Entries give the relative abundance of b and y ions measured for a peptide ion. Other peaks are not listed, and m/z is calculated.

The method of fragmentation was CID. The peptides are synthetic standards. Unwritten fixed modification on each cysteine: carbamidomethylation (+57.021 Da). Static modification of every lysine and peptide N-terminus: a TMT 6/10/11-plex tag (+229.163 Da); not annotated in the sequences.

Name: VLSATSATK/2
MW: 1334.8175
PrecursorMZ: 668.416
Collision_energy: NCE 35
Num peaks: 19
318.200 1 y_4^2
329.239 34 b_1
376.276 31 y_1
442.323 35 b_2
447.758 3 y_7^2
477.323 19 y_2
504.300 2 y_8^2
529.355 20 b_3
548.361 18 y_3
600.392 20 b_4
635.393 100 y_4
701.440 20 b_5
736.440 29 y_5
788.472 12 b_6
807.477 27 y_6
859.509 13 b_7
894.509 54 y_7
960.556 11 b_8
1007.593 60 y_8

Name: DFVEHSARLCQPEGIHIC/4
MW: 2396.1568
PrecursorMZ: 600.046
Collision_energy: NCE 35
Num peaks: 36
179.048 10 y_1
292.133 21 y_2
345.197 21 b_1
391.207 3 b_8^3
413.200 13 y_7^2
429.191 51 y_3
472.737 10 b_6^2
482.245 13 b_10^3
485.239 3 y_12^3
492.266 23 b_2
508.256 3 b_7^2
514.250 5 y_13^3
524.931 41 b_11^3
542.276 10 y_4
557.244 10 y_9^2
586.307 13 b_8^2
591.334 15 b_3
613.786 44 y_10^2
635.973 5 y_16^3
642.849 10 b_9^2
656.998 31 b_15^3
691.837 5 y_11^2
720.377 67 b_4
722.864 15 b_10^2
727.356 26 y_12^2
728.340 18 y_6
740.379 54 b_17^3
770.872 90 y_13^2
786.893 79 b_11^2
825.392 33 y_7
839.401 28 y_14^2
857.435 3 b_5
899.941 13 b_13^2
903.922 8 y_15^2
928.452 79 b_14^2
984.994 100 b_15^2

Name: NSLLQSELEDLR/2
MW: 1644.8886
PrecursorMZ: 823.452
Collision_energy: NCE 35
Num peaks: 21
288.203 53 y_2
344.213 6 b_1
403.230 9 y_3
431.245 8 b_2
532.273 1 y_4
544.329 14 b_3
645.357 11 y_5
657.413 14 b_4
774.399 2 y_6
785.472 16 b_5
861.431 8 y_7
872.504 3 b_6
989.490 8 y_8
1001.547 19 b_7
1102.574 11 y_9
1114.631 6 b_8
1215.658 6 y_10
1243.673 10 b_9
1302.690 8 y_11
1358.700 100 b_10
1471.784 7 b_11

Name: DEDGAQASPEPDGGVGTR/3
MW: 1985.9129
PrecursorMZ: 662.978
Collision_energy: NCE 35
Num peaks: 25
333.188 4 y_3
345.197 2 b_1
379.693 15 y_8^2
432.257 2 y_4
474.240 1 b_2
489.278 4 y_5
492.741 100 y_10^2
536.257 26 y_11^2
546.299 9 y_6
571.775 5 y_12^2
589.267 5 b_3
635.805 6 y_13^2
646.288 24 b_4
699.834 1 y_15^2
717.325 16 b_5
758.379 44 y_8
821.869 1 y_17^2
845.384 21 b_6
887.422 8 y_9
916.421 19 b_7
984.474 97 y_10
1003.453 47 b_8
1071.506 9 y_11
1142.544 3 y_12
1229.548 6 b_10

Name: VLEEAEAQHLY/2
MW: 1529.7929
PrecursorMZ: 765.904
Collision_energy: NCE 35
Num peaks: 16
329.239 2 b_1
432.224 6 y_3
442.323 1 b_2
571.365 3 b_3
618.825 100 b_9^2
631.320 3 y_5
675.367 75 b_10^2
700.408 7 b_4
771.445 4 b_5
831.400 2 y_7
900.488 16 b_6
960.442 1 y_8
971.525 12 b_7
1099.583 50 b_8
1202.569 2 y_10
1236.642 1 b_9

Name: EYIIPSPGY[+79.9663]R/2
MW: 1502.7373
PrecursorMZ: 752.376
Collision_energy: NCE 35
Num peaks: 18
359.213 13 b_1
418.149 1 y_2
475.170 13 y_3
491.742 3 y_8^2
522.276 25 b_2
572.223 23 y_4
573.273 6 y_9^2
635.360 100 b_3
659.255 16 y_5
756.308 2 y_6
845.497 6 b_5
869.392 27 y_7
932.529 15 b_6
982.476 9 y_8
1029.582 10 b_7
1086.603 1 b_8
1145.539 15 y_9
1329.633 6 b_9

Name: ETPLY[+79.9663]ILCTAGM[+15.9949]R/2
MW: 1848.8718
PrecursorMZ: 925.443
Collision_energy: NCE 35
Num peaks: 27
322.154 3 y_2
359.213 51 b_1
379.176 9 y_3
450.213 7 y_4
460.260 100 b_2
469.233 3 y_8^2
551.261 11 y_5
557.313 2 b_3
647.290 17 y_10^2
670.397 15 b_4
695.817 6 y_11^2
711.291 23 y_6
746.340 5 y_12^2
824.375 18 y_7
913.427 14 b_5
937.459 11 y_8
1026.511 22 b_6
1139.595 38 b_7
1180.489 9 y_9
1293.573 3 y_10
1299.626 20 b_8
1390.626 90 y_11
1400.673 1 b_9
1471.711 3 b_10
1491.674 35 y_12
1528.732 7 b_11
1675.767 10 b_12

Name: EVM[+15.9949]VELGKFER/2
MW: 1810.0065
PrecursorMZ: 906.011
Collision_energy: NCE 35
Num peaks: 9
359.213 17 b_1
458.281 17 b_2
726.908 50 y_10^2
818.955 17 b_10^2
833.428 33 b_5
865.509 100 y_5
978.593 50 y_6
1107.636 17 y_7
1636.902 17 b_10

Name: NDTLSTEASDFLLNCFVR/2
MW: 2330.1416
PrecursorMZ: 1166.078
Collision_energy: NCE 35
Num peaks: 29
344.213 4 b_1
421.256 2 y_3
459.240 38 b_2
560.288 15 b_3
581.286 5 y_4
673.372 21 b_4
695.329 10 y_5
760.404 14 b_5
808.413 11 y_6
861.452 8 b_6
921.497 11 y_7
990.494 29 b_7
1061.531 18 b_8
1068.566 100 y_8
1148.563 21 b_9
1183.593 8 y_9
1263.590 62 b_10
1270.625 19 y_10
1341.662 32 y_11
1410.659 9 b_11
1470.705 14 y_12
1523.743 12 b_12
1571.752 17 y_13
1636.827 8 b_13
1658.784 27 y_14
1750.870 4 b_14
1771.868 9 y_15
1872.916 24 y_16
1987.943 4 y_17

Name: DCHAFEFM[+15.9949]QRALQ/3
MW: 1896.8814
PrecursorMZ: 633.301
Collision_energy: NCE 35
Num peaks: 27
260.160 2 y_2
308.182 28 y_5^2
321.647 23 b_3^2
345.197 13 b_1
357.166 40 b_4^2
430.700 12 b_5^2
455.234 2 y_7^2
487.299 7 y_4
495.221 28 b_6^2
505.228 7 b_2
568.755 11 b_7^2
593.290 3 y_9^2
615.357 12 y_5
642.287 19 b_3
706.302 5 b_9^2
713.324 10 b_4
762.393 11 y_6
777.353 11 y_12^2
784.353 9 b_10^2
819.871 29 b_11^2
860.392 3 b_5
876.413 100 b_12^2
909.461 18 y_7
989.435 4 b_6
1038.504 11 y_8
1185.572 8 y_9
1256.609 2 y_10